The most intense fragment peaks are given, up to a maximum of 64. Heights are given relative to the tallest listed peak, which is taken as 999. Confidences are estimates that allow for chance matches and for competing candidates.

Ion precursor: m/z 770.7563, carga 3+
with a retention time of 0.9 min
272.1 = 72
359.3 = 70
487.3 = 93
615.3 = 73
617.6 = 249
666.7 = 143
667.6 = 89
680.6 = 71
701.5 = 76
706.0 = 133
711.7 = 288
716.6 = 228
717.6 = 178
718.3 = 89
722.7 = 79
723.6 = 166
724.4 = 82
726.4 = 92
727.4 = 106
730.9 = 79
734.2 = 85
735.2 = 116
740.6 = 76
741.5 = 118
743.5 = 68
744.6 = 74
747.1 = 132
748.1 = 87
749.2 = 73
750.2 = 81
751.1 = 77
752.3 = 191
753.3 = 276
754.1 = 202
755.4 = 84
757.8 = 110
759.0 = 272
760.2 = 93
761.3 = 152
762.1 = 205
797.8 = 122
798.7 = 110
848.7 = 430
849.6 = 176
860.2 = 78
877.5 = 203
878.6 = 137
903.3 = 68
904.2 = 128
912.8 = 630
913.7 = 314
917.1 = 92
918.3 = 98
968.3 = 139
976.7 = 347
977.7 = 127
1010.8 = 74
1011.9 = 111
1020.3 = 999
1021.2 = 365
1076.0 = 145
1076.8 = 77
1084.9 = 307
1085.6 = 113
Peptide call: AAESQQTYVVVEKPVIQPVPK (90%)
Modified residues: none; Chemical formula: C105H172N26O32; Calculated mass: 2309.2631 Da; Precursor mass error: -6.9 ppm; Bonds covered: 9 of 20; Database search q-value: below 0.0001; Residues whose order the peaks leave open: V11-K13, P14-K21
Fragment annotation: 877.5 y8 | 617.6 y11^2 +VEK | 716.6 y13^2 +VV | 797.8 y14^2 +Y | 848.7 y15^2 +T | 912.8 y16^2 +Q | 976.7 y17^2 +Q | 1020.3 y18^2 +S | 680.6 y18^3 | 1084.9 y19^2 +E | 723.6 y19^3 | 272.1 b3 +AAE | 359.3 b4 +S | 487.3 b5 +Q | 615.3 b6 +Q | 878.6 y8 13C

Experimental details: For digestion, trypsin was used. Mass spectrometer used: LTQ Orbitrap Velos. The fragment scans are low resolution (about ±0.5 m/z).